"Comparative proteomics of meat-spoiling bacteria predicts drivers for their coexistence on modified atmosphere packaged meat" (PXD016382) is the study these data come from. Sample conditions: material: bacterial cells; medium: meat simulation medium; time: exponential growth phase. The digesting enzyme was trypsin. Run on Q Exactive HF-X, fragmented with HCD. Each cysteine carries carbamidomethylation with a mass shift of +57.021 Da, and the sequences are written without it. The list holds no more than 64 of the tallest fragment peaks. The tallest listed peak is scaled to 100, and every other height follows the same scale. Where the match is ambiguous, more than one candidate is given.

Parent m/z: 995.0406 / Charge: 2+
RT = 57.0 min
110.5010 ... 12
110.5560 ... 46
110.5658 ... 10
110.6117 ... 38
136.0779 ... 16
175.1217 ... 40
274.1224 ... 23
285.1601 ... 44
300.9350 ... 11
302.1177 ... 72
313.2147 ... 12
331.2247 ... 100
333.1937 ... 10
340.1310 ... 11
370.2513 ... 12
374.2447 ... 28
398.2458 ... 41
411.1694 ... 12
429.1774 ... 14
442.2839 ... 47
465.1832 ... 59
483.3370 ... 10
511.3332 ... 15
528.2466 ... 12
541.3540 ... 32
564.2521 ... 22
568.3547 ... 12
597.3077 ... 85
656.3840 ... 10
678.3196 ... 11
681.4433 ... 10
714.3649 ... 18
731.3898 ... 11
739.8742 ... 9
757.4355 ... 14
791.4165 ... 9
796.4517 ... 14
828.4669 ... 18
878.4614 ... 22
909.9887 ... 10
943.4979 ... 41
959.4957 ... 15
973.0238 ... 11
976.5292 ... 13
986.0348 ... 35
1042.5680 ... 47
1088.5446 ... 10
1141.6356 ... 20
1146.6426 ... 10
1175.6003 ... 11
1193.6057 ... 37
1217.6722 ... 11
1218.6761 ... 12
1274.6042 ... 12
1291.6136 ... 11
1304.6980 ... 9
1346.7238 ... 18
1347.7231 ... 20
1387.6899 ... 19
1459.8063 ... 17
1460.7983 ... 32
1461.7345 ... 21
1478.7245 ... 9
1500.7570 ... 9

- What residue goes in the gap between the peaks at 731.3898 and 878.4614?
  The gap is 147.0716, which matches phenylalanine (F), residue mass 147.0684.

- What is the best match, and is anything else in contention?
  GINLLGIDSVEFPSTDRR (high)

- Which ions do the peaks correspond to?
  175.1217 y(1); 285.1601 b(3); 313.2147 y(2)-H2O; 331.2247 y(2); 370.2513 a(4); 398.2458 b(4); 483.3370 a(5); 511.3332 b(5); 568.3547 b(6); 597.3077 y(10) 2+; 681.4433 b(7); 714.3649 y(6)-NH3; 731.3898 y(6); 739.8742 y(13) 2+; 878.4614 y(7); 909.9887 y(16) 2+; 986.0348 parent-H2O 2+; 1175.6003 y(10)-H2O; 1193.6057 y(10); 1291.6136 y(11)-NH3

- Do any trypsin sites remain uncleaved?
  1 found, after R17.

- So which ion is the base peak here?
  m/z 331.2247, ion y(2), the last 2 residues (RR), charge 1+.

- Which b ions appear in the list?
  b3, b4, b5, b6 and b7.